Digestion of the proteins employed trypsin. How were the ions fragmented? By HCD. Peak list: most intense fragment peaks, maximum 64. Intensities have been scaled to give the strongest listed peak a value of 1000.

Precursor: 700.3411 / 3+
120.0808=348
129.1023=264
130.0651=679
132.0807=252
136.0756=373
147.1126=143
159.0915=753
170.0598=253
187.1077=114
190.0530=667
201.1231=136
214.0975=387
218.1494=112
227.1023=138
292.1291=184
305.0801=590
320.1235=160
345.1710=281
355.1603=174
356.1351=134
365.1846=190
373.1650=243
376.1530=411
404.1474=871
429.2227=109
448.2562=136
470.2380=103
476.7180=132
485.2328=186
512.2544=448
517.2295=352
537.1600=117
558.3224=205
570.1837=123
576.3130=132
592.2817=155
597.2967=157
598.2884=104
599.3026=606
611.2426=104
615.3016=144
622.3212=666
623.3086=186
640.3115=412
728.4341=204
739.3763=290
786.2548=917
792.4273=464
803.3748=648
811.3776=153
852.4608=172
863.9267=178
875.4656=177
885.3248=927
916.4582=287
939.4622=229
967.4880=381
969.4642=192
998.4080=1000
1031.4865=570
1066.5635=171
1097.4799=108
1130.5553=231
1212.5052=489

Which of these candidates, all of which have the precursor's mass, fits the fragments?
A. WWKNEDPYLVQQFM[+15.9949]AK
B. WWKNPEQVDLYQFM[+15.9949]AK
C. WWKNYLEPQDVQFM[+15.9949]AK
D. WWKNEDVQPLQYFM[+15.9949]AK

The peptide is WWKNPEQVDLYQFM[+15.9949]AK (B).

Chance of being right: 0.99
Assignments:
| m/z | ion |
|---|---|
| 159.0915 | immonium W |
| 803.3748 | y6 |
| 1031.4865 | y8 |
| 512.2544 | y4 |
| 640.3115 | y5 |
| 967.4880 | y8-CH4SO |
| 136.0756 | immonium Y |
| 120.0808 | immonium F |
| 739.3763 | y6-CH4SO |
| 916.4582 | y7 |
| 345.1710 | a2 |
| 129.1023 | y1-H2O |
| 373.1650 | b2 |
| 1130.5553 | y9 |
| 969.4642 | b7 |
| 365.1846 | y3 |
| 485.2328 | b7²⁺ |
| 863.9267 | y14²⁺ |
| 355.1603 | int(PEQ) |
| 852.4608 | y7-CH4SO |
| 597.2967 | b4-H2O |
| 592.2817 | b9²⁺ |
| 615.3016 | b4 |
| 147.1126 | y1 |
| 201.1231 | y2-NH3 |
| 448.2562 | y4-CH4SO |
| 576.3130 | y5-CH4SO |
| 476.7180 | b7-NH3²⁺ |
| 218.1494 | y2 |
| 429.2227 | int(WKN) |